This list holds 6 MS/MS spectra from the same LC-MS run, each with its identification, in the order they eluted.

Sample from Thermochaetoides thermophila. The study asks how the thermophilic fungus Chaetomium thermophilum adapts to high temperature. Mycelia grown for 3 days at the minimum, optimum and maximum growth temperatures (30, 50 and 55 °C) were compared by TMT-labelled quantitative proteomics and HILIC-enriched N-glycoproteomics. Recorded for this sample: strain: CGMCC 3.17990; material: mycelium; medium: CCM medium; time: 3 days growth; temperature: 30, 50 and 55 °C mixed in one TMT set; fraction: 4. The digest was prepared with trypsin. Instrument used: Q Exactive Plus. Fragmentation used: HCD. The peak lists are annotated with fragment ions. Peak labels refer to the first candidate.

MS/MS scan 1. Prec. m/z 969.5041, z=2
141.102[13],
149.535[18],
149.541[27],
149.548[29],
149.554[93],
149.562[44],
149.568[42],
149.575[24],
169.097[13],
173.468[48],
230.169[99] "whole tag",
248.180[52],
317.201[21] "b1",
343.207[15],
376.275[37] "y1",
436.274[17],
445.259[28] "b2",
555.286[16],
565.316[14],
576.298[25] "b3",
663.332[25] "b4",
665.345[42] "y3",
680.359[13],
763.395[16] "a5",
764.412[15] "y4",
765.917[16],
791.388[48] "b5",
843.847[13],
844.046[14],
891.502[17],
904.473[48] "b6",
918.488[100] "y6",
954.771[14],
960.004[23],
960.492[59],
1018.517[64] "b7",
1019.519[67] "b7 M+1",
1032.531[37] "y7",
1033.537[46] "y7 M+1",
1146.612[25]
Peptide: [TMT6plex]-SQMSQINPGVC[Carbamidomethyl]EK[TMT6plex] via the M+2 peak, probability 99%
Elemental formula: C75[13C]8H140N20[15N]2O26S2
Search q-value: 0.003
Protein's organism: Chaetomium thermophilum

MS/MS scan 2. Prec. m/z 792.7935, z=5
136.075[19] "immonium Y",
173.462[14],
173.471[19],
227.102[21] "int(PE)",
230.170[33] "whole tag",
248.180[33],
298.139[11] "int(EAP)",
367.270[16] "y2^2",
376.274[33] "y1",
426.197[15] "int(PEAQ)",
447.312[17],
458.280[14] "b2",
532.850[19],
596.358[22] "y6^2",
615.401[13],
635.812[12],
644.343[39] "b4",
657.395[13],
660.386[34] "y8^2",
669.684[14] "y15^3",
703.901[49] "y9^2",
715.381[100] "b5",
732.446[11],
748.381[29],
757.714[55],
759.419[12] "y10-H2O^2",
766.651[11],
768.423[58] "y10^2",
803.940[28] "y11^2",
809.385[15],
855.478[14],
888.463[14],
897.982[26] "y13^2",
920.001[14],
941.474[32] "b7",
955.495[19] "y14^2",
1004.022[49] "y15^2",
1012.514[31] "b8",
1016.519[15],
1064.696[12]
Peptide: [TMT6plex]-LN[Deamidated]GEAPEAQEANYSFTPDSTAESGASQQDK[TMT6plex]K[TMT6plex] via the M+1 peak, probability 90%
Elemental formula: C160[13C]12H267N40[15N]3O63
Protein's organism: Chaetomium thermophilum

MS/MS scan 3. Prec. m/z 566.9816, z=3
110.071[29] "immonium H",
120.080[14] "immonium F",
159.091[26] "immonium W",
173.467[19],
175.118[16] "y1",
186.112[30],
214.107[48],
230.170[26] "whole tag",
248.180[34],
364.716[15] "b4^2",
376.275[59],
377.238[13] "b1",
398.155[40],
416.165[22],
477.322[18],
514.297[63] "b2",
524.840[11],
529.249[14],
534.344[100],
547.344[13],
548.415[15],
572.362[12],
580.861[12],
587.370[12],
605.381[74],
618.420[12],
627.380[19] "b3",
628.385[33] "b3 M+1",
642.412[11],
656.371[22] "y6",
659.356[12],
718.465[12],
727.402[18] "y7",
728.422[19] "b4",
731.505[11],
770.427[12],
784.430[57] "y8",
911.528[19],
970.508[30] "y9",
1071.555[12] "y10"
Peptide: [TMT6plex]-FHITWGAGPEVVR via the M+1 peak, probability 99%
Elemental formula: C77[13C]4H121N20[15N]O19
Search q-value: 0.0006
Protein's organism: Chaetomium thermophilum

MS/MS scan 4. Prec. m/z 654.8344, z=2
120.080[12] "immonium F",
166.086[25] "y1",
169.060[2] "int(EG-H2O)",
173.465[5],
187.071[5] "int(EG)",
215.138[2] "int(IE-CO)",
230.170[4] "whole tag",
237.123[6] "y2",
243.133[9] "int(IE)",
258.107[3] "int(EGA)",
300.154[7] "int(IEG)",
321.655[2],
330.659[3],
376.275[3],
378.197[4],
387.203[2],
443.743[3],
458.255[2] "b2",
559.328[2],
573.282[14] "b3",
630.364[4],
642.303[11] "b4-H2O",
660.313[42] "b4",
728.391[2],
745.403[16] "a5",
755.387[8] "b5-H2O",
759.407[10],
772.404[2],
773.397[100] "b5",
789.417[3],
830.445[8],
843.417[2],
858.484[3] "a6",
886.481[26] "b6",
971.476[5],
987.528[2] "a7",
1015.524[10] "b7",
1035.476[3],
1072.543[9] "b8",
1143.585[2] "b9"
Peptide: [TMT6plex]-NNDSIIEGAF, probability 99%
Elemental formula: C54[13C]4H90N13[15N]O20
Error: -1.4 ppm
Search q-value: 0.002
Protein's organism: Chaetomium thermophilum

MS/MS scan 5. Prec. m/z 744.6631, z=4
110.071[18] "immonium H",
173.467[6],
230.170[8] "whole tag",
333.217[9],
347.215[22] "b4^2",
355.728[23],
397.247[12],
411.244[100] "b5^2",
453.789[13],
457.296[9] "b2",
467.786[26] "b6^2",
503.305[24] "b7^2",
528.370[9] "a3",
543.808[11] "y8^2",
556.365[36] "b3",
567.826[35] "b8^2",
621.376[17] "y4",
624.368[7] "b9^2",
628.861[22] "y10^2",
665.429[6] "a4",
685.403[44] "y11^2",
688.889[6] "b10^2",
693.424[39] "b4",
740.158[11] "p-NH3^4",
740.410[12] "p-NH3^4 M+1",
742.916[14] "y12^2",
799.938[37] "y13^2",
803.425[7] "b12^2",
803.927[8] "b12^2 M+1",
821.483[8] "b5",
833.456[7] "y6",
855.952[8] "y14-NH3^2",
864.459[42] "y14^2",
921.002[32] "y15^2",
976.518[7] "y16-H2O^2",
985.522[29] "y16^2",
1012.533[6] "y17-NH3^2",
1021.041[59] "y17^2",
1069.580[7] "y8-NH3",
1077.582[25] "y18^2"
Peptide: [TMT6plex]-LNVHQIAELENDIGLPRPDSSAK[TMT6plex] via the M+1 peak, probability 99%
Elemental formula: C124[13C]8H218N34[15N]2O41
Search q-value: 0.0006
Protein's organism: Chaetomium thermophilum

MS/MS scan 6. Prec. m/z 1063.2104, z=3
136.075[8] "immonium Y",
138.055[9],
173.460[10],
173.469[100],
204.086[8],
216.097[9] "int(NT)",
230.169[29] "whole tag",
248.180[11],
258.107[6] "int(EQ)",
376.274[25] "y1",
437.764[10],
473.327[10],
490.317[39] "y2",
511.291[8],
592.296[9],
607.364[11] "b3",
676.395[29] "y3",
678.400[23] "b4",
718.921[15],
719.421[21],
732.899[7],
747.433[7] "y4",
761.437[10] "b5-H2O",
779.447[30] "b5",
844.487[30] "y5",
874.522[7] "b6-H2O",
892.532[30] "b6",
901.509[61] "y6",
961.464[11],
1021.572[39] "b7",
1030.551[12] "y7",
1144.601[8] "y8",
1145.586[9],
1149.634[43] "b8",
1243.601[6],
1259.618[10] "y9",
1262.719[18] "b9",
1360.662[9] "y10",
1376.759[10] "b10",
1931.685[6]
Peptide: [TMT6plex]-LTYATLEQINSM[Oxidation]NTTDNEGPAWNK[TMT6plex] via the M+2 peak, probability 85%; else [TMT6plex]-LTYATLEQINSM[Oxidation]N[Deamidated]TTDNEGPAWNK[TMT6plex] via the M+1 peak, probability 5%
Deamidation and a 13C precursor both add about 1 Da.
Elemental formula: C132[13C]8H219N33[15N]2O47S
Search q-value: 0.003
Protein's organism: Chaetomium thermophilum